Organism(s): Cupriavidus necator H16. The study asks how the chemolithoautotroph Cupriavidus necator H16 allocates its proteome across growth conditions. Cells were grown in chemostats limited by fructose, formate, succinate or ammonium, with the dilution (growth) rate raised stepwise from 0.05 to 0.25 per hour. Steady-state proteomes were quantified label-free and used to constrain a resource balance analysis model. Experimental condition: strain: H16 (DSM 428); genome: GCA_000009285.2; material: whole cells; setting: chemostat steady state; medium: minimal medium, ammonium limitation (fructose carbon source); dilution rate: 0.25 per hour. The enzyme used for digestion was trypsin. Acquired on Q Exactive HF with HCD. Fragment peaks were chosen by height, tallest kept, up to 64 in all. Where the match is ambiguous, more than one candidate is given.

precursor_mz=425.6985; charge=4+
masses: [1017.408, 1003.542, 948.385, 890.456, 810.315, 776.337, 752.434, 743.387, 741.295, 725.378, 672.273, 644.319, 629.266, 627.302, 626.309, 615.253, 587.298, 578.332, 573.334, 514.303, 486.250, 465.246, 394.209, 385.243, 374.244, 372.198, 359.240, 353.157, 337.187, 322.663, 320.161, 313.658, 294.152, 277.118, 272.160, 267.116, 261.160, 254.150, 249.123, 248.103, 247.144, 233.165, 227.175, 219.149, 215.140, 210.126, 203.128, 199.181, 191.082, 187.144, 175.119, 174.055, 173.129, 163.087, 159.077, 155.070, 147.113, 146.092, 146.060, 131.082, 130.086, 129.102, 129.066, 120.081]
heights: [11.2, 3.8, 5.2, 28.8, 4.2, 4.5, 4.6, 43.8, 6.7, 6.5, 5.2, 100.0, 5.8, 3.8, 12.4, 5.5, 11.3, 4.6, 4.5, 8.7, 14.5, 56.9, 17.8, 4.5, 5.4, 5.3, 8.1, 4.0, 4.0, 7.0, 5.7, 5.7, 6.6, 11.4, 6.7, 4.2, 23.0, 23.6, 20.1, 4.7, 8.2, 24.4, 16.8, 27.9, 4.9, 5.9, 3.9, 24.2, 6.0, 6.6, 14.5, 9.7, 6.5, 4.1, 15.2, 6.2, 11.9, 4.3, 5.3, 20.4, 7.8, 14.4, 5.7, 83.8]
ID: FESGHAFDGSSIAGW[Trp->Kynurenin]K (confidence 0.90)
Mods: oxidation to kynurenine on W15 | Elemental formula: C76H106N20O25 | Calculated mass: 1698.7638 Da | Precursor error: +0.6 ppm | Explained intensity: 35% | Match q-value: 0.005 | Protein: Glutamine synthetase (glnA1, Q0K990) | Observed mass: 1698.765 Da | Order not shown by the fragments: F1-E2, S3-A6, D8-G9
Peak assignments: 120.081 [imm. F], 129.102 [y1-H2O], 130.086 [y1-NH3], 147.113 [y1], 249.123 [a2], 254.150 [int SIA-H2O], 272.160 [int SIA], 277.118 [b2], 320.161 [y2-NH3], 337.187 [y2], 353.157 [int SGHA], 394.209 [y3], 465.246 [y4], 578.332 [y5], 629.266 [b6], 776.337 [b7], 948.385 [b9], 1017.408 [b10-H2O]